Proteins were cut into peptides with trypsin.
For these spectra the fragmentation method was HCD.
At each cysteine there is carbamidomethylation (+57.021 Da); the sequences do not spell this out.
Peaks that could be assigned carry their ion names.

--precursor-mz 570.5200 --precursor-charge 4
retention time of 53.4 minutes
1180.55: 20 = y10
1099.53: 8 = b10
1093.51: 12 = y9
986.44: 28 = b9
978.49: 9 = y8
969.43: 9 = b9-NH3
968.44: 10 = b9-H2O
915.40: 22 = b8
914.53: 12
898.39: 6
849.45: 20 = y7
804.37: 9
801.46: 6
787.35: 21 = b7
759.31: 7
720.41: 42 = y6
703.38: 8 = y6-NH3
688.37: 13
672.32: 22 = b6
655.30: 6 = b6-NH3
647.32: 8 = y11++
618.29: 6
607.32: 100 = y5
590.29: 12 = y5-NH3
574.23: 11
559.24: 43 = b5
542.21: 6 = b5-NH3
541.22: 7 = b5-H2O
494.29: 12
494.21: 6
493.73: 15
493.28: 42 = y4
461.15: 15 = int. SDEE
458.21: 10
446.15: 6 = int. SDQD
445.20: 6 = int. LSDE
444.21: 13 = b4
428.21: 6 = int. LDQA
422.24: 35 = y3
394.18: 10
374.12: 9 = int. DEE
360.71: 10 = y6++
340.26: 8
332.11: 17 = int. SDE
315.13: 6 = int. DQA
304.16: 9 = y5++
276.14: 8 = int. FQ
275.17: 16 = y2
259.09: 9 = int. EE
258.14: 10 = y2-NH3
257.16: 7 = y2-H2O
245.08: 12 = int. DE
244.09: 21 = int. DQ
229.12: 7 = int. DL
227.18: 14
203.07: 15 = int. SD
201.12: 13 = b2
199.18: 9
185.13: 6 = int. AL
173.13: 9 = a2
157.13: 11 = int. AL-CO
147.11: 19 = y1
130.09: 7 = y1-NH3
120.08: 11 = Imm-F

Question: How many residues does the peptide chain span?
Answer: 20 residues long.

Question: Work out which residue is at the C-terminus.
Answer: Lysine, K.

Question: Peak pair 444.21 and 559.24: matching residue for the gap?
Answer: Observed difference: 115.03. Matching residue: aspartate (D). Residue mass: 115.03.

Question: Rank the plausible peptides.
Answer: LSDQDLDQALSDEELNAFQK (90%)

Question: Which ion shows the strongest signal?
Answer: The peak at m/z 607.32 is assigned to y5, which represents the last 5 residues (NAFQK), charge 1+.